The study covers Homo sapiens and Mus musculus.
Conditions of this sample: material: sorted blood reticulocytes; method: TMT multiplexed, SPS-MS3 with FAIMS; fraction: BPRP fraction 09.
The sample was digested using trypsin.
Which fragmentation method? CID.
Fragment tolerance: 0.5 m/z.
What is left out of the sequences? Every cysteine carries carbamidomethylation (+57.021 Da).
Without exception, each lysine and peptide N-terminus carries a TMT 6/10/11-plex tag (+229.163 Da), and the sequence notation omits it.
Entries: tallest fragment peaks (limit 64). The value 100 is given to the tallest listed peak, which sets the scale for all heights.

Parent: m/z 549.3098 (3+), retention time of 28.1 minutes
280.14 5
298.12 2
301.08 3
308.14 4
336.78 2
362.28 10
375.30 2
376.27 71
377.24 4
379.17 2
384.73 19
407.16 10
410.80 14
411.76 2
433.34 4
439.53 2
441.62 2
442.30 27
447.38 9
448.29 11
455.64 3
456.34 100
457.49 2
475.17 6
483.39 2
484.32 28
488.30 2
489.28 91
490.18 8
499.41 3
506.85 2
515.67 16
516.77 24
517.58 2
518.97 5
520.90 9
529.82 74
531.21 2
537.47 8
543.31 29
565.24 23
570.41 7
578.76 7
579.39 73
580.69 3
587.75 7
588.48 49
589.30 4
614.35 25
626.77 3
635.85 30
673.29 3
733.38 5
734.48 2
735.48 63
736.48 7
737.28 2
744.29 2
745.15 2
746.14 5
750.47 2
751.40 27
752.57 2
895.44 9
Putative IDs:
1. APTDHCFVLK (99%)
Calculated monoisotopic mass: 1644.9063 Da
Precursor error: +0.7 ppm
Bond coverage: 8 of 9
Precursor neutral mass: 1644.908 Da
Peak annotations:
y(1)	376.27
y(1) isotope	377.24
b(6)-H2O 2+	447.38
y(5) 2+	448.29
b(6) 2+	456.34
y(2)	489.28
y(2) isotope	490.18
b(3)	499.41
y(6) 2+	516.77
b(7)-H2O 2+	520.90
b(7) 2+	529.82
precursor-H2O 3+	543.31
b(8) 2+	579.39
y(3)	588.48
y(3) isotope	589.30
b(4)	614.35
b(9) 2+	635.85
y(9) 2+	673.29
b(5)-H2O	733.38
b(5)-H2O isotope	734.48
y(4)	735.48
y(4) isotope	736.48
b(5)	751.40
b(5) isotope	752.57
y(5)	895.44